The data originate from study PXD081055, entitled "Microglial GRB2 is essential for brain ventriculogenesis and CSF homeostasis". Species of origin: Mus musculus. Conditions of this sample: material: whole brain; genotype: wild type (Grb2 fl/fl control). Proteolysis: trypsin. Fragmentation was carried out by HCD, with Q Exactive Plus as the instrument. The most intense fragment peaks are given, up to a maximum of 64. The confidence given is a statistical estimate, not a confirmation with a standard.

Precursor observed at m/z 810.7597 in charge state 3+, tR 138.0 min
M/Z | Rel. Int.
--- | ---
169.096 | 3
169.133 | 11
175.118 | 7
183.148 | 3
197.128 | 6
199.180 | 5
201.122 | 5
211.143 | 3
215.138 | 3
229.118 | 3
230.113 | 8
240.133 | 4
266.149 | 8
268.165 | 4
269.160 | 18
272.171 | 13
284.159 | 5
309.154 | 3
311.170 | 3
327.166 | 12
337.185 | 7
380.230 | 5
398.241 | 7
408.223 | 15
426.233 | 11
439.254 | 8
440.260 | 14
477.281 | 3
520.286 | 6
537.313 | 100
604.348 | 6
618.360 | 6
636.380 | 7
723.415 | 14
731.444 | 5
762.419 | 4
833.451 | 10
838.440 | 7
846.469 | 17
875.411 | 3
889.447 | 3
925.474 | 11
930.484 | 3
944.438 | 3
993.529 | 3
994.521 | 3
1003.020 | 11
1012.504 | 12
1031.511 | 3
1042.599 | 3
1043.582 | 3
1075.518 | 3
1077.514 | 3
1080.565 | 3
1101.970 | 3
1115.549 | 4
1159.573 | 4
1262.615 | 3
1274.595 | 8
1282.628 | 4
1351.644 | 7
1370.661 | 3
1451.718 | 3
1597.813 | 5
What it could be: {"SAAPVPPAAAPLLDFSSDSVPPAPR": "confident"}
Modifications: none
Source protein: Reticulon-4 (Rtn4, Q99P72)
Residues: 65-89
Taxon: Mus musculus
Neutral mass: 2429.257 Da
Specificity: one end was not made by the enzyme
Order taken from the database: S1-A3, P6-A9, P11-L12, P22-A23
Peak assignments: 169.096 is int(AP), 169.133 is int(PV-CO), 175.118 is y1, 183.148 is int(PL-CO), 197.128 is int(PV), 201.122 is int(LD-CO), 211.143 is int(PL), 229.118 is int(LD), 230.113 is b3, 240.133 is int(AAP), 266.149 is int(PPA), 268.165 is int(APV), 269.160 is y5^2, 272.171 is y2, 284.159 is int(SVP), 309.154 is b4-H2O, 311.170 is int(PAAA), 327.166 is b4, 337.185 is int(PPAA), 398.241 is a5, 408.223 is b5-H2O, 426.233 is b5, 439.254 is int(PLLD), 440.260 is y4, 520.286 is y5-NH3, 537.313 is y5, 636.380 is y6, 723.415 is y7, 762.419 is b9, 833.451 is b10, 838.440 is y8, 925.474 is y9, 1003.020 is y20^2, 1012.504 is y10, 1043.582 is b12, 1159.573 is y11, 1274.595 is y12, 1370.661 is y13-NH3, 1597.813 is y15